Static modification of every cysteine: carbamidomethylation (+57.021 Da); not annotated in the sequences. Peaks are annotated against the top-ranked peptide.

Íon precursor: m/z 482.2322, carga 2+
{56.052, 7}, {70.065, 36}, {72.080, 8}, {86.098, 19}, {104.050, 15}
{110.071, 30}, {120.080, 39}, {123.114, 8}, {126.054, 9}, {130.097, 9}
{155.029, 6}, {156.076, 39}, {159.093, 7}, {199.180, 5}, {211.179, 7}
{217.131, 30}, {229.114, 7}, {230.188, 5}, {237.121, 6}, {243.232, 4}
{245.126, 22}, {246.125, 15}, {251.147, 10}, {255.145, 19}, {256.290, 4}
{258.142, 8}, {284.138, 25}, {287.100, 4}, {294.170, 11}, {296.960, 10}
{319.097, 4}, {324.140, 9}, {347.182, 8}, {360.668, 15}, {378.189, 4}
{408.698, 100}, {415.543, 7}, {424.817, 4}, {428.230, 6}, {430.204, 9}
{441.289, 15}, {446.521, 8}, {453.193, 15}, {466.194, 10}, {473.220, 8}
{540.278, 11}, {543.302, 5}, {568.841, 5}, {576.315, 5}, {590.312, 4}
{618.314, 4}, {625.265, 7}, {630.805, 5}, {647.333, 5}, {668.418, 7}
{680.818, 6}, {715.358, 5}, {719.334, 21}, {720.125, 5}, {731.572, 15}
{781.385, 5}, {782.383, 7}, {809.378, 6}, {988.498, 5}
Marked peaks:
70.07 P immonium
72.08 V immonium
104.05 M immonium
110.07 H immonium
120.08 F immonium
156.08 y1
159.09 W immonium
217.13 a2
245.13 b2
255.15 y2
284.14 int. PW
408.70 y6^2+
473.22 p-H2O^2+
719.33 y5
First choice: FPWMFVH
Certainty: 85%
Modified residues: none; Formula: C50H62N10O8S; Calculated mass: 962.4473 Da; Share of listed intensity explained: 51%; Cleavages seen: 4 of 6; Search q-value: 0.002; Organism: Haloferax mediterranei; Neutral mass: 962.450 Da; Residues whose order the peaks leave open: W3-F5

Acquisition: The sample was taken from Haloferax mediterranei ATCC 33500. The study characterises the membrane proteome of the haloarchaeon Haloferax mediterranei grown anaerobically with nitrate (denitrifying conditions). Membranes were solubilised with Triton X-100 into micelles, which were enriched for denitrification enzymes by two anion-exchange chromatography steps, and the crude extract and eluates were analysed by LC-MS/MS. Enzyme used for proteolysis: trypsin. The fragmentation method was CID.